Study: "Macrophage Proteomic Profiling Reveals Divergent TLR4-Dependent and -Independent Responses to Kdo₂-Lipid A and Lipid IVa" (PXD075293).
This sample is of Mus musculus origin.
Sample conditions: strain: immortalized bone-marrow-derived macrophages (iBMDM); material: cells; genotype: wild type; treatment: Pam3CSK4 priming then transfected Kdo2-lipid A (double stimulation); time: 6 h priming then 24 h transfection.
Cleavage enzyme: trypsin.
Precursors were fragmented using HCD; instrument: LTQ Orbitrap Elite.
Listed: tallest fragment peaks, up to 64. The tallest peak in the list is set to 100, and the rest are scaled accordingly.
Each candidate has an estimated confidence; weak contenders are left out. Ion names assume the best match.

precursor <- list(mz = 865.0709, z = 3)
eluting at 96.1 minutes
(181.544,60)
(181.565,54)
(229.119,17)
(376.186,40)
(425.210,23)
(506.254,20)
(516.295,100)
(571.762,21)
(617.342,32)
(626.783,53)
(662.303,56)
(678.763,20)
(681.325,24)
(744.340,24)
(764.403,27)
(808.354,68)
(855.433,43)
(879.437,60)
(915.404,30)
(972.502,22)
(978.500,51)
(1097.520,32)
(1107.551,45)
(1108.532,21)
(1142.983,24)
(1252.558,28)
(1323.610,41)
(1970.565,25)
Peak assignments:
m/z 229.119: int. EV
m/z 516.295: y4
m/z 617.342: y5
m/z 626.783: b11(2+)
m/z 662.303: b12(2+)
m/z 764.403: y6
m/z 808.354: b14(2+)
m/z 879.437: y7
m/z 915.404: b16(2+)
m/z 978.500: y8
m/z 1107.551: y9
m/z 1252.558: b11
m/z 1323.610: b12
Possible sequences:
  ITYH(cam)PDGPEGQAYEVDFTPPFR: 15%
  ITYHPDGPE(cam)GQAYEVDFTPPFR: 10%
  ITYHPD(cam)GPEGQAYEVDFTPPFR: 5%
The doubt is over which residue is modified.
Observed mass: 2592.191 Da